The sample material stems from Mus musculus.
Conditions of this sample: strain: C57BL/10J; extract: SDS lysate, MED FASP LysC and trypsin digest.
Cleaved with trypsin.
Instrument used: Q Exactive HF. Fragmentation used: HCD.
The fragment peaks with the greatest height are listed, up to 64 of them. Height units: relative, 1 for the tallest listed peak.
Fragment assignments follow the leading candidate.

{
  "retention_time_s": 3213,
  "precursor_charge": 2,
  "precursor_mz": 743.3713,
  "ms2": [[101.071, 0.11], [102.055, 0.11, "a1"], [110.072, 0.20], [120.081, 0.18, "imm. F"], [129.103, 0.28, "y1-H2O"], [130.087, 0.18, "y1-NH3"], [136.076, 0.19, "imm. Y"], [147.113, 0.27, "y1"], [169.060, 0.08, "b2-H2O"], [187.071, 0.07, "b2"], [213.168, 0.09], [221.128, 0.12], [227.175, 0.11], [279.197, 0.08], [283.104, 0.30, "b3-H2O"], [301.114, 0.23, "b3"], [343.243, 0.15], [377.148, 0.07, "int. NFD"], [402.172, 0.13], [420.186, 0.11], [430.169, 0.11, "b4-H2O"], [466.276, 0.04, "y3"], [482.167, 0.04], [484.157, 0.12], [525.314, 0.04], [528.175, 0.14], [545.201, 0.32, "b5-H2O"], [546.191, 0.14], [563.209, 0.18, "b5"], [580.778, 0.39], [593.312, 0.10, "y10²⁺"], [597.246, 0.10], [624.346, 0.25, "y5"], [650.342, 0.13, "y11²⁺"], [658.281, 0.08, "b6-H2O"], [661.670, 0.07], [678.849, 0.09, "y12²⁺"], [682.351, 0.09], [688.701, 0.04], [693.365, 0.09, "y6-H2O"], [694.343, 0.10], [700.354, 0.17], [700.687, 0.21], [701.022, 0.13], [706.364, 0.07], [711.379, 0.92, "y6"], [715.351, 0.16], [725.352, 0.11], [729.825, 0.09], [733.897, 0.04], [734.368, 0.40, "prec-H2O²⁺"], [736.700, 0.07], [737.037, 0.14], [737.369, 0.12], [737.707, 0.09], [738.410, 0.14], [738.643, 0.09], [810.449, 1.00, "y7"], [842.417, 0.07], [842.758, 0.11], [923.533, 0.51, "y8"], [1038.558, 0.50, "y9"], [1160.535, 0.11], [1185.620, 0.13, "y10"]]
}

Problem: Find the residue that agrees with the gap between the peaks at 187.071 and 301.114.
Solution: Here the gap is 114.043, a match for asparagine (N) with its residue mass of 114.043.

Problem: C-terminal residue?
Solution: Lysine, i.e. K.

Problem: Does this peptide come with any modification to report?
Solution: No, none to report.

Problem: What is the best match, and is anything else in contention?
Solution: EGNFDIVSGTRYK
Confidence: 99%

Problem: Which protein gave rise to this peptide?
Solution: Dolichol-phosphate mannosyltransferase subunit 1 (Dpm1, O70152), residues 137 to 149.

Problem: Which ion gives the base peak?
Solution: At m/z 810.449 the ion is y7, which denotes the last 7 residues (VSGTRYK), charge 1+.

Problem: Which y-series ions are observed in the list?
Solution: y1, y3, y5, y6, y7, y8, y9, y10, y11 and y12.